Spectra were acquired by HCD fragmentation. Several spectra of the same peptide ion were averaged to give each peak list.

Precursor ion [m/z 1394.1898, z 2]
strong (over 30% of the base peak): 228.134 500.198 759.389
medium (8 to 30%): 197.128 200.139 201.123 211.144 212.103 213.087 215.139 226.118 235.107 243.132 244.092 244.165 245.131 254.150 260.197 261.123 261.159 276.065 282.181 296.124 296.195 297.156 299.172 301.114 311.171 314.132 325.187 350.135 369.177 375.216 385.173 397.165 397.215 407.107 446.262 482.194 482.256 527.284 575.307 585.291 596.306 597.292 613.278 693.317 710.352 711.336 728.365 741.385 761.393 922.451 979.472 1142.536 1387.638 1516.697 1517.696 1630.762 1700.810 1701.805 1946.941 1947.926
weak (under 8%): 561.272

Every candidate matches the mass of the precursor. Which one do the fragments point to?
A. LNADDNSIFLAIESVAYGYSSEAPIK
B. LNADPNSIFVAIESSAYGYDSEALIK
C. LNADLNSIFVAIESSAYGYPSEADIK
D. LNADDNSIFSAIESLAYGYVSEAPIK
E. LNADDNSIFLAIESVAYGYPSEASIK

C

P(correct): 99%
Assignments: y7 759.389, internal-PSEAD 500.198, b2 228.134, y9 979.472, y2 260.197, internal-NAD 301.114, y16 13C 1701.805, y4 446.262, y18 13C 1947.926, internal-PSEA 385.173, y10 1142.536, y16 1700.810, b3 299.172, internal-PSE-H2O 296.124, y8 922.451, internal-PSEADI 613.278, internal-PSE 314.132, y13 1387.638, y18 1946.941, y7-H2O 741.385, b7-NH3 711.336, a2 200.139, b7 728.365, y5 575.307, b7-H2O 710.352, b5 527.284